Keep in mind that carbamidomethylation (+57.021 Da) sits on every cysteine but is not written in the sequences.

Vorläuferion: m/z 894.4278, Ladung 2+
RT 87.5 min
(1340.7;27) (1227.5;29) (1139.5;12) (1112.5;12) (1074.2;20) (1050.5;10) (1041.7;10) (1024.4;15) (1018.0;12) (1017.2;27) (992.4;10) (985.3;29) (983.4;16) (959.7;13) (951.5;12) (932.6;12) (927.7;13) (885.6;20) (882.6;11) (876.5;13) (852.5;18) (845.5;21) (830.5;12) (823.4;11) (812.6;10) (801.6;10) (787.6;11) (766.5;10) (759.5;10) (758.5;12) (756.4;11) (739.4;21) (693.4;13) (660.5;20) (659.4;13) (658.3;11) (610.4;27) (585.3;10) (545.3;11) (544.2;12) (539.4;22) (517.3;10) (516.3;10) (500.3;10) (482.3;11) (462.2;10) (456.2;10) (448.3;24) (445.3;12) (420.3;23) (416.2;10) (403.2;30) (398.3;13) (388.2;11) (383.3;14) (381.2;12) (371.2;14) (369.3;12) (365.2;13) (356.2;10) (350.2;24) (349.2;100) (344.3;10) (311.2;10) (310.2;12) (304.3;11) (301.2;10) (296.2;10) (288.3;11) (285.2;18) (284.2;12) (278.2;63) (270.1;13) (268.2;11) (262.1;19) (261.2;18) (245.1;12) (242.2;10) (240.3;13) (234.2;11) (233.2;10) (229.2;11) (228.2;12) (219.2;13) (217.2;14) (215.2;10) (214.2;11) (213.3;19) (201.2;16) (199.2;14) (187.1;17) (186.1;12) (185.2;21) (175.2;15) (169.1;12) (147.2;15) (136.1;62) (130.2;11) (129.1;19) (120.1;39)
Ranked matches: {"YNAVIDEMLEAGTAYK": 0.99}
Calculated monoisotopic mass: 1786.8448 Da
Precursor mass error: -2.1 ppm
Order not shown by the fragments: Y1-N2
Assigned peaks: 147.2 (y1), 310.2 (y2), 381.2 (y3), 482.3 (y4), 539.4 (y5), 610.4 (y6), 739.4 (y7), 852.5 (y8), 983.4 (y9), 1112.5 (y10), 1227.5 (y11), 1340.7 (y12), 278.2 (b2), 349.2 (b3), 448.3 (b4), 129.1 (y1-H2O), 261.2 (b2-NH3), 544.2 (b5-NH3), 659.4 (b6-NH3), 420.3 (a4), 885.6 (p-H2O(2+)), 350.2 (b3 iso1)

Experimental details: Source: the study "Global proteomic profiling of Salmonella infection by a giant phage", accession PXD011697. Sampled organism(s): Salmonella phage SPN3US. Experimental condition: material: cells; medium: M9CA medium with glucose. Cleavage enzyme: trypsin. Data acquired on Orbitrap Fusion Lumos. Fragment m/z values are accurate only to about 0.5.